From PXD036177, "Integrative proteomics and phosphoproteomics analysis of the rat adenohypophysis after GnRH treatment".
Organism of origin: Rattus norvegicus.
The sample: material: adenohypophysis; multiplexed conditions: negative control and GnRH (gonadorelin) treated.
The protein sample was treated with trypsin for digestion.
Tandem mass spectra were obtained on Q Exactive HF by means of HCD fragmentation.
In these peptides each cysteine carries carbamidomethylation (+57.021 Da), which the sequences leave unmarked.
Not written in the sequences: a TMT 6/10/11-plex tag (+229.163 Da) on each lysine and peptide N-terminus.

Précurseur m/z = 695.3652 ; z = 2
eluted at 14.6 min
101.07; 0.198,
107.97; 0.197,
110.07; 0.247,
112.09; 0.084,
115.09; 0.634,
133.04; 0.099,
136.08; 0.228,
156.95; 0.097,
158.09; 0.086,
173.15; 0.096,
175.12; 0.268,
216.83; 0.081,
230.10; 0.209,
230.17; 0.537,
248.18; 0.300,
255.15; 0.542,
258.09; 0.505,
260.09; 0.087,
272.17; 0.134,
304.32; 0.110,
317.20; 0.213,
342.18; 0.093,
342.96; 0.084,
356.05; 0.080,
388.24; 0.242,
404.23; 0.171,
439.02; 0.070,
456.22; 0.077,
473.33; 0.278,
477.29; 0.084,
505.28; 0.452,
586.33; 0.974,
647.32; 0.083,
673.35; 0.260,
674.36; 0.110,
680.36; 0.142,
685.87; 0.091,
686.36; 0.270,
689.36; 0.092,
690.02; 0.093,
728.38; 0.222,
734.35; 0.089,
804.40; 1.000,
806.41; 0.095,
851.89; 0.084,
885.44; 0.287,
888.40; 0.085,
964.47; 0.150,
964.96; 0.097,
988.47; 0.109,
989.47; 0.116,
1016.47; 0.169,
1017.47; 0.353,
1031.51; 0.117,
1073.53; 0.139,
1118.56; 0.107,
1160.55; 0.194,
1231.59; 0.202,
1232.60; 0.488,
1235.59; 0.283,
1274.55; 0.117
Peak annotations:
y1 +R	175.12
y2 +P	272.17
y5 +INS	586.33
y8 +PSD	885.44
y10 +ST	1073.53
b1 +S	317.20
b2 +S	404.23
b3 +T	505.28
b5 +PS	689.36
b6 +D	804.40
b8 +IN	1031.51
b9 +S	1118.56
y1-NH3	158.09
y2-NH3	255.15
y3-NH3	342.18
y4-NH3	456.22
a3	477.29
parent-H2O++	686.36
immonium R-NH3	112.09
tag ion	230.17
Match: SSTPSDINSPR - near certain, 99%
Modifications: only the fixed ones
Chemical formula: C54[13C]4H97N16[15N]O22
Precursor error: +4.3 ppm
Intensity explained: 43%
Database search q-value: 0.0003
Source protein: Kazrin (Kazn, Q5FWS6)
Position in protein: 336-346
Taxon: Rattus norvegicus
Neutral mass: 1388.716 Da
Order not shown by the fragments: P4-S5, I7-N8